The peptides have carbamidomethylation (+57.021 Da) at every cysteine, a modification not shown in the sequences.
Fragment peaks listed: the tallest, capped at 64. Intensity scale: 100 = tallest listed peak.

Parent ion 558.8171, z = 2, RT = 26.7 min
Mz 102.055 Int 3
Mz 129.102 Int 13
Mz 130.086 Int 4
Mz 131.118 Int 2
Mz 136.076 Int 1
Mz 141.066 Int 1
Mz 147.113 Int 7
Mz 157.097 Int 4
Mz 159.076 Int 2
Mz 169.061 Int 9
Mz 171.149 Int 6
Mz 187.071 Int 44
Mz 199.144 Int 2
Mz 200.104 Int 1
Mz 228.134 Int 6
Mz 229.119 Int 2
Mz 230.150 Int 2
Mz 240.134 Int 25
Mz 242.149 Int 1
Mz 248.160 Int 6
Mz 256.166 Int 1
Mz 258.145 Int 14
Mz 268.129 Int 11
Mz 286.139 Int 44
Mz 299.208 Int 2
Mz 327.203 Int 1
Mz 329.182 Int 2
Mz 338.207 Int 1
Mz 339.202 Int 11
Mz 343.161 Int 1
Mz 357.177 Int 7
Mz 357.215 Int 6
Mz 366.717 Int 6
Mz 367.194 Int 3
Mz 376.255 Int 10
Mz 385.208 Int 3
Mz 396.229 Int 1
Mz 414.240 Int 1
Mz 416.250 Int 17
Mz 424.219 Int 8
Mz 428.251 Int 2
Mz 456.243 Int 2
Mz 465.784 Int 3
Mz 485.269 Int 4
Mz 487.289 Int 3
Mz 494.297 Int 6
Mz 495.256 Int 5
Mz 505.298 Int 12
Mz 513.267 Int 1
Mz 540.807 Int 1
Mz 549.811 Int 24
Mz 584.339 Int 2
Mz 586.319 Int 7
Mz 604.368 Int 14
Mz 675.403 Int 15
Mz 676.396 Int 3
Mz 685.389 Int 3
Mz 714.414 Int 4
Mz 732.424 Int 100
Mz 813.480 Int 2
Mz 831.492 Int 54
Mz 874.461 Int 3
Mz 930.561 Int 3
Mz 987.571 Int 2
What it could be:
  EGVVGAVEKTK - confident
Modified residues: none
Calculated monoisotopic mass: 1115.6186 Da
Mass error: +0.9 ppm
Intensity explained: 87%
Bond coverage: 10 of 10
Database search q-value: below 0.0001
Protein: Gamma-synuclein (SNCG, O76070)
Position in protein: 13-23
Protein's organism: Homo sapiens
Measured neutral mass: 1115.620 Da
Residues whose order the peaks leave open: none
Labelled peaks:
102.055	a1
129.102	y1-H2O
130.086	y1-NH3
147.113	y1
157.097	GV internal
159.076	a2
169.061	b2-H2O
171.149	VV-CO internal
187.071	b2
199.144	VV internal
228.134	VGA internal
229.119	VE internal
230.150	y2-H2O
248.160	y2
256.166	GVV internal
258.145	a3
268.129	b3-H2O
286.139	b3
327.203	VVGA internal
338.207	y6 2+
357.177	GAVE internal
357.215	a4
366.717	y7 2+
367.194	b4-H2O
376.255	y3
385.208	b4
416.250	y8 2+
424.219	b5-H2O
428.251	AVEK internal
465.784	y9 2+
485.269	a6
487.289	y4-H2O
494.297	y10 2+
495.256	b6-H2O
505.298	y4
513.267	b6
549.811	precursor-H2O 2+
604.368	y5
675.403	y6
714.414	y7-H2O
732.424	y7
813.480	y8-H2O
831.492	y8
930.561	y9

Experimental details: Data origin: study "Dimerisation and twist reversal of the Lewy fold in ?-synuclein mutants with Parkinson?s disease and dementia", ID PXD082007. Sample species: Homo sapiens. Recorded for this sample: material: brain; extract: sarkosyl-insoluble fraction; clinical group: Parkinson's disease; method: label-free LC-MS/MS, Q Exactive Plus. Protein cleavage by trypsin. Acquired with HCD fragmentation.